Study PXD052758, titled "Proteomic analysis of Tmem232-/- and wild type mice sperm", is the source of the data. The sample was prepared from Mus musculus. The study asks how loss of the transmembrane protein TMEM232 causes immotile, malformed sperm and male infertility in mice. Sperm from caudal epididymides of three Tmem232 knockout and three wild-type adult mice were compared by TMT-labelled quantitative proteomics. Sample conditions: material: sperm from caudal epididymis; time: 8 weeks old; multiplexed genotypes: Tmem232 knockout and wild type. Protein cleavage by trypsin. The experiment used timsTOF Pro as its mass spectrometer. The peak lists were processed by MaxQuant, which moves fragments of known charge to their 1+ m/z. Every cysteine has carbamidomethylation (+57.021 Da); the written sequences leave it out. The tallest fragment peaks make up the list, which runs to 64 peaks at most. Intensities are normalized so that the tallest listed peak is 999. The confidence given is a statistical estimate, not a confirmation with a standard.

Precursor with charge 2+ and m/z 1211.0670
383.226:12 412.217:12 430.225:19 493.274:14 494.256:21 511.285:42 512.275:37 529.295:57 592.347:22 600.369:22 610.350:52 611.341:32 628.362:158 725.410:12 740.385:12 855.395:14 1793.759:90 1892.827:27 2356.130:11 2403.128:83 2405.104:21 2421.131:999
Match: QTVTVVPGGCFFASDDSFAM[Oxidation]IR [0.90]
Chemical formula: C106H161N27O34S2
Bonds covered: 6 of 21
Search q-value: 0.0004
Order not fixed by the main ion series: Q1-T4, G8-D15, S17-R22
Peak labels: 412.22: b4-H2O; 430.23: b4; 511.29: b5-H2O; 512.28: b5-NH3; 529.30: b5; 600.37: a6; 610.35: b6-H2O; 611.34: b6-NH3; 628.36: b6; 725.41: b7; 740.39: y6; 855.40: y7; 1793.76: y16; 1892.83: y17